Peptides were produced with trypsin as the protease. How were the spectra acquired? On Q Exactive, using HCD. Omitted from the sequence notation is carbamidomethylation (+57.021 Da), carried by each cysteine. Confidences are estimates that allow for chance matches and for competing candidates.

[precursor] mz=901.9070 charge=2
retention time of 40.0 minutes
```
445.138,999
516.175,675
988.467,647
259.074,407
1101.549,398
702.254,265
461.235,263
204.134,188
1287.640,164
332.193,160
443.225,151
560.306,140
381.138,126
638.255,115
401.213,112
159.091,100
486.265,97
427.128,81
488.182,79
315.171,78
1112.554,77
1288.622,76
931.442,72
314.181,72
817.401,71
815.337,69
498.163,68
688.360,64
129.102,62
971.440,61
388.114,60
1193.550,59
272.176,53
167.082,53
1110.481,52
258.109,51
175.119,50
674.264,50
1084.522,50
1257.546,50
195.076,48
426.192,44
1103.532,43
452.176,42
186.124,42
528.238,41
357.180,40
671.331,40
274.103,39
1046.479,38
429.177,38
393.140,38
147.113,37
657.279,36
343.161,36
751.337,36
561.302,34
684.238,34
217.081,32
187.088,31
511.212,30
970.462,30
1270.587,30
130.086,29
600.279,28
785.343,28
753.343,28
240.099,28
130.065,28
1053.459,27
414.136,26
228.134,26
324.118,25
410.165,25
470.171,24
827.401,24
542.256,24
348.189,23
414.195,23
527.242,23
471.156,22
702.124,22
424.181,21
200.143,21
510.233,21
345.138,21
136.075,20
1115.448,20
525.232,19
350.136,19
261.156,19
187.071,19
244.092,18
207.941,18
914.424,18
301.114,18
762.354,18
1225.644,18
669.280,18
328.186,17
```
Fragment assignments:
147.113: y_1 +K
204.134: y_2 +G
332.193: y_3 +Q
461.235: y_4 +E
560.306: y_5 +V
688.360: y_6 +Q
817.401: y_7 +E
931.442: y_8 +N
988.467: y_9 +G
1101.549: y_10 +L
1287.640: y_11 +W
259.074: b_2 +(-17.03)-QM(+15.99)
388.114: b_3 +E
445.138: b_4 +G
516.175: b_5 +A
702.254: b_6 +W
815.337: b_7 +L
1115.448: b_10 +GNE
129.102: y_1-H2O
130.086: y_1-NH3
186.124: y_2-H2O
314.181: y_3-H2O
443.225: y_4-H2O
671.331: y_6-NH3
914.424: y_8-NH3
970.462: y_9-H2O
971.440: y_9-NH3
1084.522: y_10-NH3
195.076: b_2-CH4SO
324.118: b_3-CH4SO
381.138: b_4-CH4SO
427.128: b_4-H2O
452.176: b_5-CH4SO
498.163: b_5-H2O
638.255: b_6-CH4SO
684.238: b_6-H2O
751.337: b_7-CH4SO
488.182: a_5
187.071: EG internal
228.134: QV internal
240.099: EQ-H2O internal
244.092: NE internal
258.109: EQ internal
301.114: GNE internal
414.195: LGNE internal
159.091: Imm-W
Peptide call: (-17.03)-QM(+15.99)EGAWLGNEQVEQGK
Match probability: 99%
Runners-up: none
Chemical formula: C76H115N21O28S | Monoisotopic mass: 1801.7941 Da | Mass error: +3.0 ppm | Intensity explained: 76%